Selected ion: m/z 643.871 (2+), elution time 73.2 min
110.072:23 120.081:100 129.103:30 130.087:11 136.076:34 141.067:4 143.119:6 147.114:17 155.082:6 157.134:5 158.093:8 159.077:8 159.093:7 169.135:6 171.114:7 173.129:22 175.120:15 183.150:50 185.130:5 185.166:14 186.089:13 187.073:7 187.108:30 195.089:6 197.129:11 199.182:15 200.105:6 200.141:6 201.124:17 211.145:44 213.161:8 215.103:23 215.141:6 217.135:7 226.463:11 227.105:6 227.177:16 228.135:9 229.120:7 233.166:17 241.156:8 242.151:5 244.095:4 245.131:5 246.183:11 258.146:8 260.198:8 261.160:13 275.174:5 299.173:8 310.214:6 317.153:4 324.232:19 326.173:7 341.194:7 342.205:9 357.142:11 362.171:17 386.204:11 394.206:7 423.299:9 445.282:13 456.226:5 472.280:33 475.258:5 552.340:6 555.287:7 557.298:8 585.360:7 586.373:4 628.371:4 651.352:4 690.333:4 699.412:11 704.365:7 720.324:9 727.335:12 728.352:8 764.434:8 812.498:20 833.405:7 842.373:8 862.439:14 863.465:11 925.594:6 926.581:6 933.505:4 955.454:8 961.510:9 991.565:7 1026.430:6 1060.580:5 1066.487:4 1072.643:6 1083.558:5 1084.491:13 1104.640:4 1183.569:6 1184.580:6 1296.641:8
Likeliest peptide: DVFLLNLPEVK
Chance of being right: 0.99
Modified residues: none
Elemental formula: C61H99N13O17
Explained intensity: 30%
Cleavages seen: 8 of 10
Measured neutral mass: 1285.727 Da
Order not fixed by the main ion series: D1-V2, P8-E9
Fragment annotation:
120.08	Imm-F
129.10	y1-18
130.09	y1-17
147.11	y1
187.11	a2
215.10	b2
246.18	y2
326.17	internal-PEV
341.19	y6-18^2+
362.17	b3
472.28	y4
475.26	b4
585.36	y5
699.41	y6
812.50	y7
925.59	y8
1072.64	y9

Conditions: Proteolytic enzyme: trypsin. How were the ions fragmented? By HCD.